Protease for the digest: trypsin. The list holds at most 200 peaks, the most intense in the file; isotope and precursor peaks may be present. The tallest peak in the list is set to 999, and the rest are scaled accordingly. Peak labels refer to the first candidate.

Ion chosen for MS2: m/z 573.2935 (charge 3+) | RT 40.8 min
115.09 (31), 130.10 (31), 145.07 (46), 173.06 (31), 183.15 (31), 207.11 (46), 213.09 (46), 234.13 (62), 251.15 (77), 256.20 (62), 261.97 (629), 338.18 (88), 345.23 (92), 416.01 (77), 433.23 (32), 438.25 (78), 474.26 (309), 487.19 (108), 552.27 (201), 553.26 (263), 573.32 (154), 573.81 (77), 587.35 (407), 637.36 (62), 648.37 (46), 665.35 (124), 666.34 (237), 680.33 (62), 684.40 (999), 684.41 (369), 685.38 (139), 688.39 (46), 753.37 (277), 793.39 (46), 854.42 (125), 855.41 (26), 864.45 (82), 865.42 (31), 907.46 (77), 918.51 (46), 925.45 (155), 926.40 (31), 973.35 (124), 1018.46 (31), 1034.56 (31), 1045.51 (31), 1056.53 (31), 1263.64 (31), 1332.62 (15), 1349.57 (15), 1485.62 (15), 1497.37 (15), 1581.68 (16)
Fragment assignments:
553.26  y5
666.34  y6
753.37  y7
854.42  y8
925.45  y9
251.15  b2
338.18  b3
552.27  b5
665.35  b6
864.45  b8
907.46  y9-H2O
1263.64  b12-NH3
637.36  a6
855.41  y8 13C
ID: IHSVDLQATSLDSFGK
Estimated confidence: 99%
Other possibilities: none close
Elemental formula: C75H120N20O26; Monoisotopic mass: 1716.8683 Da; Matched intensity: 29%; Backbone bonds with an ion: 9 of 15; Measured neutral mass: 1716.859 Da